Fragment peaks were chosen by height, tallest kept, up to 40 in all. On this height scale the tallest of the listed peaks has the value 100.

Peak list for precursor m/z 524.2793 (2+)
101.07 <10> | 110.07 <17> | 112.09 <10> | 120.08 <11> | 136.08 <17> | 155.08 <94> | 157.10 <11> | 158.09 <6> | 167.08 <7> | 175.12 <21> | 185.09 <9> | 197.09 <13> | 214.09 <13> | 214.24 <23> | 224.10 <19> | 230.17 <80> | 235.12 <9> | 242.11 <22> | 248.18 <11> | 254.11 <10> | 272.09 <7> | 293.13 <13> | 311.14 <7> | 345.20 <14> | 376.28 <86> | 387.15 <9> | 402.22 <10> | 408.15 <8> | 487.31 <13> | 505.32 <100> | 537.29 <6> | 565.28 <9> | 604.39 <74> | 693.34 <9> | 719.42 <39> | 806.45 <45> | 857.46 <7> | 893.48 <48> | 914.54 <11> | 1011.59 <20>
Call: GPSSDVEK[TMT6plex] [confident]
Molecular formula: C41[13C]4H75N10[15N]O17 | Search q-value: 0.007 | Protein match: Vigilin (HDLBP, Q00341) | Taxon: Homo sapiens | Observed mass: 1046.544 Da | Order not fixed by the main ion series: G1-P2
Ion assignments:
101.07 <10> (n/a) | 110.07 <17> (n/a) | 112.09 <10> (n/a) | 120.08 <11> (n/a) | 136.08 <17> (n/a) | 155.08 <94> (b(2)) | 157.10 <11> (int(PS-CO)) | 158.09 <6> (n/a) | 167.08 <7> (int(PS-H2O)) | 175.12 <21> (n/a) | 185.09 <9> (int(PS)) | 197.09 <13> (n/a) | 214.09 <13> (n/a) | 214.24 <23> (n/a) | 224.10 <19> (b(3)-H2O) | 230.17 <80> (whole tag) | 235.12 <9> (n/a) | 242.11 <22> (b(3)) | 248.18 <11> (n/a) | 254.11 <10> (n/a) | 272.09 <7> (n/a) | 293.13 <13> (n/a) | 311.14 <7> (b(4)-H2O) | 345.20 <14> (n/a) | 376.28 <86> (y(1)) | 387.15 <9> (int(PSSD)) | 402.22 <10> (n/a) | 408.15 <8> (n/a) | 487.31 <13> (y(2)-H2O) | 505.32 <100> (y(2)) | 537.29 <6> (n/a) | 565.28 <9> (n/a) | 604.39 <74> (y(3)) | 693.34 <9> (n/a) | 719.42 <39> (y(4)) | 806.45 <45> (y(5)) | 857.46 <7> (n/a) | 893.48 <48> (y(6)) | 914.54 <11> (n/a) | 1011.59 <20> (n/a)

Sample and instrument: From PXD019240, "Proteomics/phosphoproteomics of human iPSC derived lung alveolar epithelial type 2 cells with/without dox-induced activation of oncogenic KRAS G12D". Sample source (organism): Homo sapiens. Conditions of this sample: strain: iPSC line with NKX2-1 GFP and SFTPC tdTomato reporters; material: iPSC-derived alveolar epithelial type 2 cells; genotype: doxycycline-inducible KRAS G12D in AAVS1; extract: whole proteome; tmt mix: doxycycline vs vehicle. Digestion was done with trypsin. The mass spectrometer used for acquisition was Q Exactive HF-X. Charge deconvolution was applied to those fragments whose charge was readable.